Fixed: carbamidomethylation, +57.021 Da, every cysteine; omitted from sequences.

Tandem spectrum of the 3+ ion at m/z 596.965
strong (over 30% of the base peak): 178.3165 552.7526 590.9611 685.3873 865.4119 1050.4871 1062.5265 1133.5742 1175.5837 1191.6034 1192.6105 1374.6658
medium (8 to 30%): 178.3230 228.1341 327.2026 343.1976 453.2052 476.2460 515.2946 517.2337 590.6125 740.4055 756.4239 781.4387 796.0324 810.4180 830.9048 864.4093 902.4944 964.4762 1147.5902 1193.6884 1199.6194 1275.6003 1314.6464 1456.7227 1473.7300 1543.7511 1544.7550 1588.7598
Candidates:
  TQSAADVMTQAPGVVDAK | 99%
Formula: C74H125N21O28S
Calculated monoisotopic mass: 1787.8724 Da
Intensity explained: 36%
Backbone bonds with an ion: 9 of 17
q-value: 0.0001
Observed mass: 1787.873 Da
Residues whose order the peaks leave open: T1-Q2, S3-A5, V7-Q10, P12-G13, A17-K18
Annotated peaks: {"y7++": 343.1976, "c5+": 476.2460, "z5+": 515.2946, "precursor-H2O+++": 590.9611, "y7+": 685.3873, "z8+": 740.4055, "y8+": 756.4239, "c10+": 1050.4871, "z12+": 1199.6194, "c13+": 1275.6003, "z13+": 1314.6464, "c14+": 1374.6658, "c15+": 1473.7300, "z16+": 1543.7511, "z16+H+": 1544.7550, "c16+": 1588.7598}

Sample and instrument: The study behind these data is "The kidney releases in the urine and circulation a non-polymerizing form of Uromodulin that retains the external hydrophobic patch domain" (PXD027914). Experimental condition: organism: Homo sapiens; method: Orbitrap Fusion Lumos, trypsin digest, EThcD. Digestion was done with trypsin. Peptide fragmentation: EThcD.